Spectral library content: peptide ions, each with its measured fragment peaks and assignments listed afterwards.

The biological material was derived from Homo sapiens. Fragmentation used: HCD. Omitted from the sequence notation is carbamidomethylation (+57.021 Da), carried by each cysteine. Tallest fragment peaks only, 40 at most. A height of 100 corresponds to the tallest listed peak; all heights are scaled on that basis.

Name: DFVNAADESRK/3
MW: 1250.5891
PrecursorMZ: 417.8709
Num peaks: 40
110.072 6
118.087 5
120.081 41 imm(F)
129.103 16 y1-18
130.065 7
130.087 8 y1-17
136.076 8
147.113 12 y1
158.093 16 int. NA-28
173.129 8
175.087 17
175.119 19
186.088 16 int. NA
190.087 6
191.103 6
199.181 10
201.124 5
214.119 16 int. VN
215.139 38
217.098 8
235.108 100 a2
243.134 35
244.166 24
263.103 16 b2
285.156 8 int. VNA
286.141 7
388.699 12 y7^2
390.246 13 y3
437.208 6 y8-17^2
445.720 19 y8^2
495.254 10 y9^2
506.222 7
519.289 18 y4
577.259 7
616.305 5 y5-18
634.316 41 y5
705.353 41 y6
776.390 30 y7
890.433 13 y8
901.401 6
ID confidence: high, 99%

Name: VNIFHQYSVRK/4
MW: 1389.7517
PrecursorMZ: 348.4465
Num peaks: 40
110.072 93 imm(H)
120.081 55 imm(F)
129.102 10 y1-18
136.076 60 imm(Y)
141.102 20
155.118 23
166.062 15
169.097 11
183.113 28
187.144 14
200.140 64
212.119 10
214.119 11 b2
257.140 22 int. FH-28
266.125 18 int. HQ
268.109 23
274.188 10
285.135 81 int. FH
303.214 10 y2
306.504 12 y7^3
355.526 16 y8^3
361.220 21
381.716 16 y6-18^2
382.209 18 y6-17^2
395.204 26
402.282 23 y3
413.194 22 int. FHQ
441.732 27
459.251 95 y7^2
468.737 15
489.315 51 y4
515.268 13
524.279 24
532.786 50 y8^2
537.778 28
594.321 16
652.387 54
763.413 19 y6-17
780.436 100 y6
790.420 14
ID confidence: high, 99%

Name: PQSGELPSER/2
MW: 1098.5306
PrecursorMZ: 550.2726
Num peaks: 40
141.102 4
155.081 2
173.091 2
173.128 2
175.119 14 y1
187.071 5 int. GE
198.123 13 a2
214.117 8
226.118 36 b2
240.133 2
257.160 4
282.143 5
297.117 2
304.159 2 y2
313.148 8 b3
410.201 4
471.219 6 y4-17
474.266 6
488.244 26 y4
492.739 11 y9-18^2
499.212 6 b5
514.815 5
515.317 7
541.266 8 prec-18^2
541.759 21 prec-17^2
560.275 4
584.283 7
601.327 14 y5
612.297 4 b6
616.377 6
630.283 4
673.357 2
730.370 5 y6
787.386 18 y7
801.420 4
843.502 27
874.423 100 y8
984.469 2 y9-18
985.466 11
1002.477 18 y9
ID confidence: high, 99%

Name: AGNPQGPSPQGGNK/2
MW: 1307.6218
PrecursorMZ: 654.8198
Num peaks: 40
101.071 5 a2
112.051 4
115.087 5
129.103 7 y1-18
147.113 4 y1
186.087 3 int. QG
198.124 4 int. PQ-28
226.119 25 int. PQ
243.109 9 b3
244.130 21 y2-17
248.161 10
266.114 5
283.141 7 int. PQG
315.130 5
323.171 4
340.162 4 b4
341.182 100
372.188 4
375.200 8 y4
380.193 4 int. PQGP
412.183 3
420.208 3
451.194 7 b5-17
451.231 3
467.224 4 int. PQGPS
469.241 23
476.237 4 y10-18^2
483.250 4
490.234 3
491.224 3
508.212 5 b6-17
525.254 10 y11-17^2
533.768 44 y11^2
600.310 21 y6
687.345 3 y7
784.395 20 y8
841.416 53 y9
952.447 8 y10-17
969.475 3 y10
1066.529 15 y11
ID confidence: high, 99%

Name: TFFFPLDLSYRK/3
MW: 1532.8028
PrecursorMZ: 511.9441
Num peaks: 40
101.071 10
118.087 10
120.081 82 imm(F)
143.118 3
158.097 3
176.107 8
177.103 6
183.150 20 int. PL-28
203.118 3
211.145 7 int. PL
217.134 3 int. FP-28
221.129 100 a2
245.129 4 int. FP
249.124 18 b2
267.150 34 int. FF-28
295.145 10 int. FF
326.172 15 int. PLD
396.193 6 b3
425.214 4
447.756 4 y7^2
466.277 4 y3
496.282 48 y8^2
538.297 4
553.309 16 y4
569.817 9 y9^2
653.326 7
664.329 5
666.393 21 y5
735.365 3
764.393 7 y6-17
766.409 4
781.420 38 y6
791.383 12
792.387 42
863.461 8
876.477 3
877.476 16 y7-17
894.505 20 y7
905.471 11
991.558 44 y8
ID confidence: high, 99%